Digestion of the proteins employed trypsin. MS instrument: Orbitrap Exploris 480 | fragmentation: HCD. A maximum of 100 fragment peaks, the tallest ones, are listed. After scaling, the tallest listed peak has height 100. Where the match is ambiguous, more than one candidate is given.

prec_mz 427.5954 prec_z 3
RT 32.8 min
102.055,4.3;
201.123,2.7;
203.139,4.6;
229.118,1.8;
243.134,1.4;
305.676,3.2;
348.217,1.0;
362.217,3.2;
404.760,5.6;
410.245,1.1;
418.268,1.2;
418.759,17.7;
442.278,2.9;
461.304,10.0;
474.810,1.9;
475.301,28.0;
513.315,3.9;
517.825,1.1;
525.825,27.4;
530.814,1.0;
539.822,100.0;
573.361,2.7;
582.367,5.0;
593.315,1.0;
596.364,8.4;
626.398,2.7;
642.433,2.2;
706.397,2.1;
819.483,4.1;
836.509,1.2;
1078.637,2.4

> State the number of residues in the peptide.
Number of residues: 11.

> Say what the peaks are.
102.055 [imm E], 203.139 [y2], 243.134 [internal-EL], 305.676 [b5++], 362.217 [b6++], 410.245 [b7-NH3++], 418.759 [b7++], 475.301 [b8++], 530.814 [b9-H2O++], 539.822 [b9++], 593.315 [b5-NH3], 596.364 [b10++], 706.397 [b6-NH3], 819.483 [b7-NH3], 836.509 [b7], 1078.637 [b9]

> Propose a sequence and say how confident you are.
ARRPELLLELA
Posterior probability: 0.99

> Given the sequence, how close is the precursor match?
Theory gives m/z 427.5943; the error is then +2.5 ppm.

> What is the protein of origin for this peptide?
Large ribosomal subunit protein uL13 (rplM, B2URH4), residues 94 to 104.

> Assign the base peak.
The m/z 539.822 peak is b9++, meaning the first 9 residues (ARRPELLLE), charge 2+.

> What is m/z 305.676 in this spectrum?
That's b5++ at m/z 305.676, in other words the first 5 residues (ARRPE), charge 2+.